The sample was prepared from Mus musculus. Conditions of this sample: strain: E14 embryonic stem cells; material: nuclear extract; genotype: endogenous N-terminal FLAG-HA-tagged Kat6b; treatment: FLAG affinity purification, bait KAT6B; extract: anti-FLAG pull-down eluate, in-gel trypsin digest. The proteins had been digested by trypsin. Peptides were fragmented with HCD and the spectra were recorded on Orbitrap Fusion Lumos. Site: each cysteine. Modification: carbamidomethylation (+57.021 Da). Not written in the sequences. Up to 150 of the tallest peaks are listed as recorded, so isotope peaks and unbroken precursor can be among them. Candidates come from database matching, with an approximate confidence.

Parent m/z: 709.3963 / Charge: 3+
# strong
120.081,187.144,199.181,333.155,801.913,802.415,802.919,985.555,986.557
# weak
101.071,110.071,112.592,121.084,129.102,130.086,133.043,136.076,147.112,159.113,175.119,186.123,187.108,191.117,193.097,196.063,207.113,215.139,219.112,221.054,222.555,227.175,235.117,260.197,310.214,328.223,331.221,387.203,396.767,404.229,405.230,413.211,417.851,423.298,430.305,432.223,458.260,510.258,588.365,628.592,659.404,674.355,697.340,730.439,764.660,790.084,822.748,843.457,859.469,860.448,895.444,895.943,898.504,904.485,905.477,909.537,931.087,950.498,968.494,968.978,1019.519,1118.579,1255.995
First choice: LITLKDPQVVCEAASAGLLK
Assignment confidence: 0.90
Mass error: -6.9 ppm; Intensity explained: 27%; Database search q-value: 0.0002; Source protein: Nuclear receptor subfamily 0 group B member 1 (Nr0b1, Q61066); Position in protein: 247-266; Taxon: Mus musculus; Neutral mass: 2125.167 Da; Order not fixed by the main ion series: K5-Q8, S15-A16
Interpreted peaks:
| m/z | ion |
|---|---|
| 101.071 | immonium Q |
| 129.102 | y1-H2O |
| 130.086 | y1-NH3 |
| 133.043 | immonium C(cam) |
| 147.112 | y1 |
| 187.144 | y3^2 |
| 199.181 | a2 |
| 227.175 | b2 |
| 260.197 | y2 |
| 310.214 | b3-H2O |
| 328.223 | b3 |
| 423.298 | b4-H2O |
| 430.305 | y4 |
| 458.260 | internal TLKD |
| 510.258 | y10^2 |
| 588.365 | y6 |
| 659.404 | y7 |
| 730.439 | y8 |
| 843.457 | y16^2 |
| 859.469 | y9 |
| 909.537 | b8 |
| 950.498 | y18^2 |
| 1019.519 | y10 |
| 1118.579 | y11 |